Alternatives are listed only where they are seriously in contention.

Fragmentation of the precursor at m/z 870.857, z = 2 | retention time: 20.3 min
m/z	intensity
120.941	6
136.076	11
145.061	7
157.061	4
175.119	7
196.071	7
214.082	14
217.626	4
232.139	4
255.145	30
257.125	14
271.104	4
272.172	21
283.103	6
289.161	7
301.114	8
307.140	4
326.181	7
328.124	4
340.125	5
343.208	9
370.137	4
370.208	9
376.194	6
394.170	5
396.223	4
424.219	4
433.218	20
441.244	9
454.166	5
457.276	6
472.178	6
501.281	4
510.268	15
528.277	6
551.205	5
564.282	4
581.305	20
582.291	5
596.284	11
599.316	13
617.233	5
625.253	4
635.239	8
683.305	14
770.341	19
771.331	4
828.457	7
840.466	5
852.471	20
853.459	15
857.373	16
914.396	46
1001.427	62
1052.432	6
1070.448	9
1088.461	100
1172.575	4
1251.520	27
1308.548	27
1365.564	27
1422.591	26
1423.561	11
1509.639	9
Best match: GSSSGGGYSSGSSSYGSGGR [confident]
Modifications: none
Elemental formula: C67H101N23O32
Calculated monoisotopic mass: 1739.6983 Da
Intensity explained: 60%
Cleavages seen: 18 of 19
Observed mass: 1739.699 Da
Marked peaks: 136.076 Y immonium; 145.061 b2+; 175.119 y1+; 214.082 b3-H2O+; 232.139 y2+; 289.161 y3+; 301.114 b4-H2O+; 376.194 y4+; 433.218 y5+; 472.178 b7-H2O+; 596.284 y6+; 635.239 b8-H2O+; 683.305 y7+; 770.341 y8+; 857.373 y9+; 914.396 y10+; 1001.427 y11+; 1070.448 y12-H2O+; 1088.461 y12+; 1251.520 y13+; 1308.548 y14+; 1365.564 y15+; 1422.591 y16+; 1509.639 y17+

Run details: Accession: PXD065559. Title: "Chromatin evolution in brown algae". The study surveys histone post-translational modifications across brown algae and an outgroup to trace chromatin evolution. Histones from fertile gametophytes of several species were profiled by mass spectrometry to identify modifications, alongside ChIP-seq and RNA-seq. Sample details: organism: Undaria pinnatifida; medium: Provasoli enriched seawater; extract: acid-extracted histones, in-gel trypsin digest; method: Orbitrap Astral, data-dependent acquisition. Digestion of the proteins employed trypsin. The spectra were recorded with HCD fragmentation.